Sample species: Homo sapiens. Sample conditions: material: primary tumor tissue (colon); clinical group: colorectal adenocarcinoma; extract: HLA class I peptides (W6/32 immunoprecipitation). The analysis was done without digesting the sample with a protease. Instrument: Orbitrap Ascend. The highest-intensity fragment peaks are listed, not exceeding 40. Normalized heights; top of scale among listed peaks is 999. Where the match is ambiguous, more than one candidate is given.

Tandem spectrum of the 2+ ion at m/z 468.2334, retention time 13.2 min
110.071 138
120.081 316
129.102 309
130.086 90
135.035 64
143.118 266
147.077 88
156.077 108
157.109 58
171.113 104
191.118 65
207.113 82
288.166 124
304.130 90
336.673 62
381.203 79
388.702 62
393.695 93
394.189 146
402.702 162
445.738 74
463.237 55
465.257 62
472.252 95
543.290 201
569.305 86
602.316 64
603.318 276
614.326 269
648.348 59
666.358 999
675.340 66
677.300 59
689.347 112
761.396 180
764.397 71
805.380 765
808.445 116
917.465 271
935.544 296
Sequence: SSFAATSHK
Certainty: secure
Other contenders: none found
Elemental formula: C40H62N12O14
Calculated monoisotopic mass: 934.4508 Da
Error: +1.5 ppm
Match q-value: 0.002
From protein: Kelch-like protein 6 (KLHL6, Q8WZ60)
Position in protein: 459-467
Organism: Homo sapiens
Measured neutral mass: 934.452 Da
Order not shown by the fragments: T6-K9
Fragment annotation:
110.071: imm. H
120.081: imm. F
129.102: y1-H2O
130.086: y1-NH3
147.077: a2
304.130: b3-H2O
381.203: y7 2+
472.252: y4
543.290: y5
614.326: y6
761.396: y7